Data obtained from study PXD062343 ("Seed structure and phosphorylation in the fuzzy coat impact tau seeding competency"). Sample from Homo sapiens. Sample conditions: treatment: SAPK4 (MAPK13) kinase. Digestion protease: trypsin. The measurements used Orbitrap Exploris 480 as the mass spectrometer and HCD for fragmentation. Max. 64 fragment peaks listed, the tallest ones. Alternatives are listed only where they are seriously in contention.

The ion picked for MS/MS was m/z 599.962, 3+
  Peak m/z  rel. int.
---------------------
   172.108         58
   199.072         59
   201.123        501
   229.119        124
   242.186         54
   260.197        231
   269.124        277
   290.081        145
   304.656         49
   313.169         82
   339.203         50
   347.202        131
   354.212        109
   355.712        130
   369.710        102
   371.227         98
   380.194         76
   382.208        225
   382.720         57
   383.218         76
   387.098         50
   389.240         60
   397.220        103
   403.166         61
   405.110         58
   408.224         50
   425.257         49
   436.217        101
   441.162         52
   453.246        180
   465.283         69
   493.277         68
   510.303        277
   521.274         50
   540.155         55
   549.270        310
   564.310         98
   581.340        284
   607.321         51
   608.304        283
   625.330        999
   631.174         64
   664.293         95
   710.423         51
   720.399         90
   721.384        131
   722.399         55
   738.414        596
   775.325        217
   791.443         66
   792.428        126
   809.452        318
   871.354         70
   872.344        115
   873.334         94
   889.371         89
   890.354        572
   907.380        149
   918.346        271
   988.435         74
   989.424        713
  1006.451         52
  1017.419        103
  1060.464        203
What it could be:
1. DLKPGNLAVN[Ammonia-loss]EDC[Carbamidomethyl]ELK, 75%
Labelled peaks: 201.12 is a2; 229.12 is b2; 242.19 is y2-H2O; 260.20 is y2; 269.12 is internal-PGN; 290.08 is internal-C[Carbamidomethyl]E; 304.66 is b6-NH3 2+; 313.17 is b6 2+; 339.20 is b3-H2O; 369.71 is b7 2+; 371.23 is y3-H2O; 382.21 is internal-PGNL; 387.10 is internal-EDC[Carbamidomethyl]-H2O; 389.24 is y3; 397.22 is internal-KPGN; 403.17 is internal-C[Carbamidomethyl]EL; 405.11 is internal-EDC[Carbamidomethyl]; 441.16 is internal-VN[Ammonia-loss]ED; 453.25 is internal-PGNLA; 493.28 is b5-H2O; 549.27 is y4; 607.32 is b6-H2O; 608.30 is b6-NH3; 625.33 is b6; 664.29 is y5; 710.42 is a7; 720.40 is b7-H2O; 721.38 is b7-NH3; 738.41 is b7; 775.33 is y6-H2O; 791.44 is b8-H2O; 792.43 is b8-NH3; 809.45 is b8; 872.34 is y7-H2O; 873.33 is y7-NH3; 890.35 is y7; 989.42 is y8; 1060.46 is y9